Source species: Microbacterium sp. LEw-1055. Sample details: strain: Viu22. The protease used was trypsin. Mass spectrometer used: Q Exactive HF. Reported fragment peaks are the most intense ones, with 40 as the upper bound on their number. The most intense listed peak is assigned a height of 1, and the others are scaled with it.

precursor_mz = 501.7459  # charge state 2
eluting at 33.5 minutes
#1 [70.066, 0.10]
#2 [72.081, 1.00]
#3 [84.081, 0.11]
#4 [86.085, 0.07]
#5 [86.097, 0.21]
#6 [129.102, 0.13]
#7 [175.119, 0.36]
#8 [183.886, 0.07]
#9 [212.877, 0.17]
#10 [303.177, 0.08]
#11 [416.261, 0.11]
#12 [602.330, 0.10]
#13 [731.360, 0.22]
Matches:
1. DGVEADLQR (99%)
Modifications: none
Theoretical neutral mass: 1001.4778 Da
Matched intensity: 76%
Backbone bonds with an ion: 5 of 8
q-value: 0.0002
Precursor neutral mass: 1001.477 Da
Annotated peaks: [(72.081, "immonium V"), (86.097, "immonium L/I"), (175.119, "y1"), (303.177, "y2"), (416.261, "y3"), (602.330, "y5"), (731.360, "y6")]